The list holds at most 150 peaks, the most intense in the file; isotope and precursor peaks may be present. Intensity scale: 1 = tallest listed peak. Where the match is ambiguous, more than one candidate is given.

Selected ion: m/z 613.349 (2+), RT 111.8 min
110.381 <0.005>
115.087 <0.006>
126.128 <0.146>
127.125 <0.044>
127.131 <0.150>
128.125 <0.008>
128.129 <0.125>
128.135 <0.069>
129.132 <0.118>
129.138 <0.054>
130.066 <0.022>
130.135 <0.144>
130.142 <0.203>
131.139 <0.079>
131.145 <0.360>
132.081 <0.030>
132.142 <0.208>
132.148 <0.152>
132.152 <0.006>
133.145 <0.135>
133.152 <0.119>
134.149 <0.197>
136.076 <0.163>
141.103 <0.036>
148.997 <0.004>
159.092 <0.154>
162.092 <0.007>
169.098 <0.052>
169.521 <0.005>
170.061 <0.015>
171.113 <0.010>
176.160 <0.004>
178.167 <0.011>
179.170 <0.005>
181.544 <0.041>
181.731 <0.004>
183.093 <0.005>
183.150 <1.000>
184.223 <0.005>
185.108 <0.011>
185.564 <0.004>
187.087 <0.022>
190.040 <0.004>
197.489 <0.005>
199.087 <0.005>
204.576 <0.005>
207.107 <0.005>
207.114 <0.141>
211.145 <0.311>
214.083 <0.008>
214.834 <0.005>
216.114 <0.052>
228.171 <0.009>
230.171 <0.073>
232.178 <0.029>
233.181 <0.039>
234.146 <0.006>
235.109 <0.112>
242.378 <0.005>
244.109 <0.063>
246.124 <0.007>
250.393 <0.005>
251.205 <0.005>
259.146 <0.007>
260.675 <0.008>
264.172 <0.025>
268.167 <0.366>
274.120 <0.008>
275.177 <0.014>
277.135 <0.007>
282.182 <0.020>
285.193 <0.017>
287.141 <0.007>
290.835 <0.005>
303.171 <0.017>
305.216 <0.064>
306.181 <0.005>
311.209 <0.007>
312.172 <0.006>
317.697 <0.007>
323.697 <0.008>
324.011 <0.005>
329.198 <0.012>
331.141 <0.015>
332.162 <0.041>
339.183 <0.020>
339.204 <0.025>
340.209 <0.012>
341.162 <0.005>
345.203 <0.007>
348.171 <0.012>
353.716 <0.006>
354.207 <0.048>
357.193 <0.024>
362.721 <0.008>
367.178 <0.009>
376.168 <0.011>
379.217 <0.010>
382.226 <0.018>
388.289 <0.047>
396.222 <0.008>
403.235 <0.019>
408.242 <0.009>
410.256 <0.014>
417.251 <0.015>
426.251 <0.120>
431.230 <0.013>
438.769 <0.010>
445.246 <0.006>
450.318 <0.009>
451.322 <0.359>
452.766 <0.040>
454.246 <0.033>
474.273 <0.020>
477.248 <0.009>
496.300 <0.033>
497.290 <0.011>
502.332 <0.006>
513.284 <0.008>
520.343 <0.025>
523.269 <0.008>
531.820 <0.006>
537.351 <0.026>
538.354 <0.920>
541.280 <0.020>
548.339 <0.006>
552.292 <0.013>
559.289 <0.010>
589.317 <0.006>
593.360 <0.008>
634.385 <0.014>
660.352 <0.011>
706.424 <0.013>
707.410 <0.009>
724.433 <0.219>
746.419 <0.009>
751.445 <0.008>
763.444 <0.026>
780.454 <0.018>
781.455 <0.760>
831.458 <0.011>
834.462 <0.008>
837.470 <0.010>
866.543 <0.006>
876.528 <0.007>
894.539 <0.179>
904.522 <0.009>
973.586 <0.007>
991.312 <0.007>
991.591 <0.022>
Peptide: YAPLGWSK(tmtpro) (99%)
Calculated mass: 1224.6827 Da; Intensity explained: 86%; Cleavages seen: 7 of 7; Protein: Cytoplasmic dynein 1 heavy chain 1 (Dync1h1, Q9JHU4); Organism: Mus musculus; Neutral mass: 1224.683 Da; Stretches of unproven order: none
Annotated peaks: 451.322 (y1 +K(tmtpro)), 538.354 (y2 +S), 724.433 (y3 +W), 781.455 (y4 +G), 894.539 (y5 +L), 991.591 (y6 +P), 496.300 (y6++), 531.820 (y7++ +A), 235.109 (b2 +YA), 332.162 (b3 +P), 445.246 (b4 +L), 520.343 (y2-H2O), 706.424 (y3-H2O), 707.410 (y3-NH3), 763.444 (y4-H2O), 382.226 (y4-H2O++), 876.528 (y5-H2O), 438.769 (y5-H2O++), 973.586 (y6-H2O), 207.114 (a2), 417.251 (a4), 141.103 (int(AP-CO)), 169.098 (int(AP)), 171.113 (int(LG)), 183.150 (int(PL-CO)), 211.145 (int(PL)), 216.114 (int(GW-CO)), 244.109 (int(GW)), 246.124 (int(WS-CO)), 268.167 (int(PLG)), 274.120 (int(WS)), 282.182 (int(APL)), 331.141 (int(GWS)), 339.204 (int(APLG)), 357.193 (int(LGW)), 454.246 (int(PLGW)), 541.280 (int(PLGWS)), 136.076 (imm. Y), 159.092 (imm. W), 305.216 (tag ion), 126.128 (reporter), 127.125 (reporter), 127.131 (reporter), 128.125 (reporter), 128.129 (reporter), 128.135 (reporter), 129.132 (reporter), 129.138 (reporter), 130.135 (reporter), 130.142 (reporter), 131.139 (reporter), 131.145 (reporter), 132.142 (reporter), 132.148 (reporter), 132.152 (reporter), 133.145 (reporter), 133.152 (reporter), 134.149 (reporter), 340.209 (int(APLG) iso1)

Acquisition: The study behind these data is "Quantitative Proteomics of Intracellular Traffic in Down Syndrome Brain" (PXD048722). The origin of the sample is Mus musculus. Cortex synaptic (Triton-insoluble) fraction; urea/thiourea extraction, barocycler trypsin digestion, TMTpro 16plex labelling, high-pH reversed-phase fractionation with concatenation; nanoLC C18 on Orbitrap Eclipse with FAIMS (CV -45/-60/-75), HCD MS2. Digestion of the proteins employed trypsin.